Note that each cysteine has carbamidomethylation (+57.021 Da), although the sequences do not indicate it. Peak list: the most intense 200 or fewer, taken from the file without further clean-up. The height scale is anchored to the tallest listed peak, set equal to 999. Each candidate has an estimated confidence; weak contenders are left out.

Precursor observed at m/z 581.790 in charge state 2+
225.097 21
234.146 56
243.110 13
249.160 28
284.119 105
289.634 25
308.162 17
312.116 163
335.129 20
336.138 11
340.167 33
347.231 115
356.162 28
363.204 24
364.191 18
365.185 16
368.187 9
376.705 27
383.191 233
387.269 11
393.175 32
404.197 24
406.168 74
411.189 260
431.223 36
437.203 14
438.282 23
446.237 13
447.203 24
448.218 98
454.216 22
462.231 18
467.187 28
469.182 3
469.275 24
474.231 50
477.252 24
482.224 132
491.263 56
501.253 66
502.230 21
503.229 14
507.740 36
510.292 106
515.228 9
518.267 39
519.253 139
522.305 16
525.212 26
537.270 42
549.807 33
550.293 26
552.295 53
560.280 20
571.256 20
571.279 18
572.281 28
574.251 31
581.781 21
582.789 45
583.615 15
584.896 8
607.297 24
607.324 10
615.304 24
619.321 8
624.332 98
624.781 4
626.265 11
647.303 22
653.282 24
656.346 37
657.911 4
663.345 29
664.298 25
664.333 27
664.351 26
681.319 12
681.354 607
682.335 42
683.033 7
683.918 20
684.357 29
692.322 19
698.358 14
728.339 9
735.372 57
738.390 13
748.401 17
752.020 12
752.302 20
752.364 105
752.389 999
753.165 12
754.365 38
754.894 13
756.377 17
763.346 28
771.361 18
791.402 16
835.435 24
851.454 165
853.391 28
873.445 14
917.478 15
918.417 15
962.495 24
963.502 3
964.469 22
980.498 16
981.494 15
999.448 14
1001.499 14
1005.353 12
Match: [-17.0265]-QAEVAGNYLSK, confident, 99%
Formula: C51H79N13O18
Calculated monoisotopic mass: 1161.5666 Da
Neutral mass: 1161.565 Da
Fragment assignments: 234.146 y2; 243.110 int(AGN); 284.119 a3; 312.116 b3; 347.231 y3; 368.187 y7-NH3++; 376.705 y7++; 383.191 a4; 393.175 b4-H2O; 406.168 int(AGNY); 411.189 b4; 448.218 int(GNYL); 482.224 b5; 510.292 y4; 607.297 y5-NH3; 624.332 y5; 653.282 b7; 663.345 y6-H2O; 664.333 y6-NH3; 681.354 y6; 735.372 y7-NH3; 752.389 y7; 851.454 y8; 962.495 y9-H2O; 963.502 y9-H2O iso1; 980.498 y9; 981.494 y9 iso1; 999.448 b10-NH3

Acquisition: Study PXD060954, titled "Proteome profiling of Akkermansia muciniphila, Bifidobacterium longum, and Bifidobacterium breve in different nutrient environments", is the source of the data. This sample is of Akkermansia muciniphila ATCC BAA-835 origin. Recorded for this sample: strain: ATCC BAA-835; treatment: monoculture; medium: BHI base medium; material: cell pellet; time: 24 h. Peptides were generated by digestion with trypsin. MS/MS acquired on timsTOF Pro.